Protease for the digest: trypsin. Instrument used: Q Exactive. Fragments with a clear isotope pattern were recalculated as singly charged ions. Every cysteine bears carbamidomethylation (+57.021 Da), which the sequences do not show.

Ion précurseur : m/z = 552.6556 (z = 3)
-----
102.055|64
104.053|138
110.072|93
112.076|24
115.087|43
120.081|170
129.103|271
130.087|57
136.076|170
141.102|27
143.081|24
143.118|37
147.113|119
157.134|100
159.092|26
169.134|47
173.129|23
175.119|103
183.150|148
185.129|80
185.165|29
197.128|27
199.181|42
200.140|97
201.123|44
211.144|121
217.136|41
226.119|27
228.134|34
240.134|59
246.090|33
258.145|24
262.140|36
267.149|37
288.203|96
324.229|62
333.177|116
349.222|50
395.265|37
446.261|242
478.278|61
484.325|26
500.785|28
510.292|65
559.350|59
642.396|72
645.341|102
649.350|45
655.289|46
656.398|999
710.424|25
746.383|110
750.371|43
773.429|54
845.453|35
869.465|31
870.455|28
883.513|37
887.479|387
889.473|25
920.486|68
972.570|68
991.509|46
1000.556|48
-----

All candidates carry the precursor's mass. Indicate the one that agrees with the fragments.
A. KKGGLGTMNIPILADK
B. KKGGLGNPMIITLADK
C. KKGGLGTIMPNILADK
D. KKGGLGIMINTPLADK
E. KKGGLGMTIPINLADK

Choose A, KKGGLGTMNIPILADK. The matched b and y ions number 13 for A, 6 for B, 8 for C, 6 for D and 8 for E.

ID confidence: 99%
Interpreted peaks:
* 147.113 = y1
* 262.140 = y2
* 333.177 = y3
* 446.261 = y4
* 559.350 = y5
* 656.398 = y6
* 129.103 = b2(2+)
* 484.325 = b5
* 642.396 = b7
* 773.429 = b8
* 887.479 = b9
* 1000.556 = b10
* 500.785 = b10(2+)
* 130.087 = y1-NH3
* 869.465 = b9-H2O
* 870.455 = b9-NH3
* 972.570 = a10
* 157.134 = int. LA-CO
* 183.150 = int. IP-CO
* 185.129 = int. LA
* 200.140 = int. NI-CO
* 211.144 = int. IP
* 228.134 = int. NI
* 246.090 = int. MN
* 324.229 = int. IPI
* 395.265 = int. PILA
* 510.292 = int. PILAD
* 104.053 = immonium M